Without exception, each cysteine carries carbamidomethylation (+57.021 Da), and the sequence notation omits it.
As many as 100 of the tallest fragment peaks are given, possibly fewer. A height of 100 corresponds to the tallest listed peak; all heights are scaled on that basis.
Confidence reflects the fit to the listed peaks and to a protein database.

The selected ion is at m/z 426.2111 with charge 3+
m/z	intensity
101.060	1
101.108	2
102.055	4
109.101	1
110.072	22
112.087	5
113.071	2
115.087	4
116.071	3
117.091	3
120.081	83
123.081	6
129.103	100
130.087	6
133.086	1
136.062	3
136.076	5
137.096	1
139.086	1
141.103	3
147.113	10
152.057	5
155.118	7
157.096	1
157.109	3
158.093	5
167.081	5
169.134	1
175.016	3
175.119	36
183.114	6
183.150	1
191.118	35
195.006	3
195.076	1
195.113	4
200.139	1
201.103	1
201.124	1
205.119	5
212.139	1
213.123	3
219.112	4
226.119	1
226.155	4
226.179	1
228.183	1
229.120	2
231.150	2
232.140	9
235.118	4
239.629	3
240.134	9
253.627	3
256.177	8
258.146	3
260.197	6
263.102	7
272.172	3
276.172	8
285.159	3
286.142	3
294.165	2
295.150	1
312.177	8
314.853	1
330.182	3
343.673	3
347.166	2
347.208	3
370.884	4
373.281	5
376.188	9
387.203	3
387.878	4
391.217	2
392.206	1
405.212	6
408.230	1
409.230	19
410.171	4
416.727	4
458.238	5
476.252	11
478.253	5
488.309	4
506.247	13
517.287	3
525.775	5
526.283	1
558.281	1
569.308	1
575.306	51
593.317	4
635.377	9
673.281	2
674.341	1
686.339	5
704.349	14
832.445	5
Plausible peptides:
1) KAFKEPS[Phospho]PHR: 99%
PTMs: phosphorylation on S7; Molecular formula: C54H86N17O17P; Theoretical neutral mass: 1275.6125 Da; Precursor error: -0.8 ppm; Backbone bonds with an ion: 6 of 9; From protein: Uncharacterized protein (NCU01881, V5IQP0); Location: 50-59; Organism: Neurospora crassa; Neutral mass: 1275.611 Da; Order not shown by the fragments: K1-A2, K4-E5, P6-S7
Ions assigned: a1 (101.108); Imm-E (102.055); Imm-H (110.072); Imm-R-NH3 (112.087); Imm-F (120.081); y1-H2O (157.109); y1-NH3 (158.093); y1 (175.119); b2-NH3 (183.114); internal AF-CO (191.118); b2 (200.139); y3^2 (205.119); internal AF (219.112); internal PH (235.118); y4-H3PO4^2 (239.629); internal KE-H2O (240.134); internal KE (258.146); internal FK (276.172); b5-NH3^2 (294.165); y2-NH3 (295.150); y2 (312.177); b3-NH3 (330.182); b3 (347.208); internal FKE-H2O (387.203); y3-H2O (391.217); y3-NH3 (392.206); internal FKE (405.212); y3 (409.230); y7-H3PO4^2 (416.727); internal AFKE (476.252); y4-H3PO4 (478.253); y9-H3PO4^2 (525.775); y5-H3PO4 (575.306); y5 (673.281); y6-H3PO4 (704.349); y7-H3PO4 (832.445)

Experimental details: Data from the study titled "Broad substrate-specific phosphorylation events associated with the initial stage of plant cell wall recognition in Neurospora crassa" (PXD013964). Sample species: Neurospora crassa. Enzyme used for proteolysis: trypsin. Spectra were acquired on Q Exactive.